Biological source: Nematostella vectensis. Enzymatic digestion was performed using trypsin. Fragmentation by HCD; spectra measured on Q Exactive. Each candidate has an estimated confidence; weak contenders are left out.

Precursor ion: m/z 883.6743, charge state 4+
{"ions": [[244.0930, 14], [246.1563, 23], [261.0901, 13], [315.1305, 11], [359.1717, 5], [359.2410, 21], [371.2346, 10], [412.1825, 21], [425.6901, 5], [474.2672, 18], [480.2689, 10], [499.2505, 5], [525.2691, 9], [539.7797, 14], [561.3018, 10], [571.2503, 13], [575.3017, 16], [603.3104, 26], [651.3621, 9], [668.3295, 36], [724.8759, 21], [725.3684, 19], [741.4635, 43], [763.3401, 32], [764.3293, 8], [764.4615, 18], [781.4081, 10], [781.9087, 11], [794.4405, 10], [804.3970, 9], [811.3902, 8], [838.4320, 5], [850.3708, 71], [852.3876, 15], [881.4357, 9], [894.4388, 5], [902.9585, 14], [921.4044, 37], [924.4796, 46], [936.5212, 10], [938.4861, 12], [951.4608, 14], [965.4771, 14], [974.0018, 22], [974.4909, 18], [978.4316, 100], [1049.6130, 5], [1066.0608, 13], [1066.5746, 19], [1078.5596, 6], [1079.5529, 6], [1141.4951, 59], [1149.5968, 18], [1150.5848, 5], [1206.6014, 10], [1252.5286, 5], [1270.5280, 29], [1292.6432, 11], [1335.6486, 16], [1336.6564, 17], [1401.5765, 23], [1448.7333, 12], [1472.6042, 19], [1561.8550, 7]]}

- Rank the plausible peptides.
  LLGVHMIC(+57.02)PGAGELINEAALAMEYGASC(+57.02)EDIAR
Estimated confidence: 0.99
Competing matches: none found

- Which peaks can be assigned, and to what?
  244.0930 [int(NE)]; 246.1563 [y_2]; 261.0901 [int(ME)]; 315.1305 [int(NEA)]; 359.2410 [y_3]; 412.1825 [int(PGAGE)]; 425.6901 [y_7++]; 474.2672 [y_4]; 525.2691 [int(PGAGEL)]; 539.7797 [b_10++]; 571.2503 [y_10++]; 575.3017 [b_11++]; 603.3104 [y_5]; 651.3621 [b_6]; 668.3295 [b_13++]; 724.8759 [b_14++]; 763.3401 [y_6]; 764.4615 [b_7]; 781.4081 [b_15++]; 781.9087 [b_15++ iso1]; 838.4320 [b_16++]; 850.3708 [y_7]; 894.4388 [b_17-NH3++]; 902.9585 [b_17++]; 921.4044 [y_8]; 924.4796 [b_8]; 938.4861 [b_18++]; 965.4771 [b_19-NH3++]; 974.0018 [b_19++]; 978.4316 [y_9]; 1066.0608 [b_21++]; 1078.5596 [b_10]; 1141.4951 [y_10]; 1149.5968 [b_11]; 1206.6014 [b_12]; 1252.5286 [y_11-H2O]; 1270.5280 [y_11]; 1335.6486 [b_13]; 1336.6564 [b_13 iso1]; 1401.5765 [y_12]; 1448.7333 [b_14]; 1472.6042 [y_13]